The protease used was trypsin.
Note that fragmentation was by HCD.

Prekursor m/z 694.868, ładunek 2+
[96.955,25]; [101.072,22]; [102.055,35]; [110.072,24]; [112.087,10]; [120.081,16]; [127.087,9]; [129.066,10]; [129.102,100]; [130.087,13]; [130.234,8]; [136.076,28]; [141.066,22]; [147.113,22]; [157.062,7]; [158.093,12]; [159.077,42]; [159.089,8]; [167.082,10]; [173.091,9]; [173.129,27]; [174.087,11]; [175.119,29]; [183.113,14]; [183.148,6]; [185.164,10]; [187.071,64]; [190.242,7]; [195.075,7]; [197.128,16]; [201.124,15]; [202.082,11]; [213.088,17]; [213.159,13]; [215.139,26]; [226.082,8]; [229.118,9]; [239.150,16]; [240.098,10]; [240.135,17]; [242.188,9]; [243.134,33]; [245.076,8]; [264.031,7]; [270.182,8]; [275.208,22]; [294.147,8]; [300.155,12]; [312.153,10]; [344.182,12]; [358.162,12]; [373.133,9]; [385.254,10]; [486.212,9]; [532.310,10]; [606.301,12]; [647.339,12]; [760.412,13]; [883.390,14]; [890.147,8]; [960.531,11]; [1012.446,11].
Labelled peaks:
y1	147.113
y2	275.208
y4	532.310
y5	647.339
y6	760.412
y8	960.531
b2	187.071
b3	300.155
y1-H2O	129.102
y1-NH3	130.087
y3-H2O	385.254
a2	159.077
LET internal	344.182
LDE internal	358.162
DEQ internal	373.133
Q immonium	101.072
E immonium	102.055
Candidates: {"GELETVLDEQKK": "99%"}
Chemical formula: C59H101N15O23
Intensity explained: 41%
Bond coverage: 8 of 11
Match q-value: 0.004
Observed mass: 1387.721 Da
Residues whose order the peaks leave open: G1-E2, T5-V6, E9-Q10